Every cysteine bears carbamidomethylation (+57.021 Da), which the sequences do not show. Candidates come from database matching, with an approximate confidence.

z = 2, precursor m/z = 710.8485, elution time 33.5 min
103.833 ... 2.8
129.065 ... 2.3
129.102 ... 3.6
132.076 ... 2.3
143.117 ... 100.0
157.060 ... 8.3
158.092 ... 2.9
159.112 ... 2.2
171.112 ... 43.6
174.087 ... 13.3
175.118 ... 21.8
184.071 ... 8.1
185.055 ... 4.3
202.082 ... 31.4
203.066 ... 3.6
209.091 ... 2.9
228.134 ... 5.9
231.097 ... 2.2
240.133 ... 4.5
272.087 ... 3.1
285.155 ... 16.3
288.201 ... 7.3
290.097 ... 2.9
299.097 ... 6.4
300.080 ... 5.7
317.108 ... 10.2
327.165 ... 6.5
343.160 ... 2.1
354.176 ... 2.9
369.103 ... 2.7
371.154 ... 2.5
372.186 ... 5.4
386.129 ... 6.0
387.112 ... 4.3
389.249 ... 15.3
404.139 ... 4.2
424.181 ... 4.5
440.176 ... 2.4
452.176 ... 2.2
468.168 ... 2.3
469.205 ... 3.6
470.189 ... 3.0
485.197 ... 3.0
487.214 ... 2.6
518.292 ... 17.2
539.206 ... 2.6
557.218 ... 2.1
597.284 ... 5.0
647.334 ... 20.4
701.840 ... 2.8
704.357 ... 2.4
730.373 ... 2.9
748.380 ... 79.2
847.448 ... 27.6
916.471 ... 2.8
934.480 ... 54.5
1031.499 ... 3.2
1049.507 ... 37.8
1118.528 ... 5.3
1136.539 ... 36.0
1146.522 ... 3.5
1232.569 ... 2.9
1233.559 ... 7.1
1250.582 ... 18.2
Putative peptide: GLNSDSVTEETLR
Probability correct: 99%
Not ruled out: nothing close
Mods: none
Formula: C57H97N17O25
Precursor error: -1.2 ppm
Cleavages seen: 11 of 12
Precursor neutral mass: 1419.682 Da
Order taken from the database: G1-L2
Assigned peaks: a2 at 143.117, y1-NH3 at 158.092, b2 at 171.112, int. NS-CO at 174.087, y1 at 175.118, int. NS-H2O at 184.071, int. SD-H2O at 185.055, int. NS at 202.082, int. SD at 203.066, int. LN at 228.134, int. TE at 231.097, int. SDS-H2O at 272.087, b3 at 285.155, y2 at 288.201, int. SDS at 290.097, int. NSD-H2O at 299.097, int. NSD at 317.108, b4-H2O at 354.176, b4 at 372.186, y3 at 389.249, int. NSDS at 404.139, b5-H2O at 469.205, b5-NH3 at 470.189, b5 at 487.214, y4 at 518.292, b6-NH3 at 557.218, y5 at 647.334, parent-H2O++ at 701.840, y6-H2O at 730.373, y6 at 748.380, y7 at 847.448, y8-H2O at 916.471, y8 at 934.480, y9-H2O at 1031.499, y9 at 1049.507, y10-H2O at 1118.528, y10 at 1136.539, y11-H2O at 1232.569, y11-NH3 at 1233.559, y11 at 1250.582

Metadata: For digestion, trypsin was used. The experiment used HCD for fragmentation.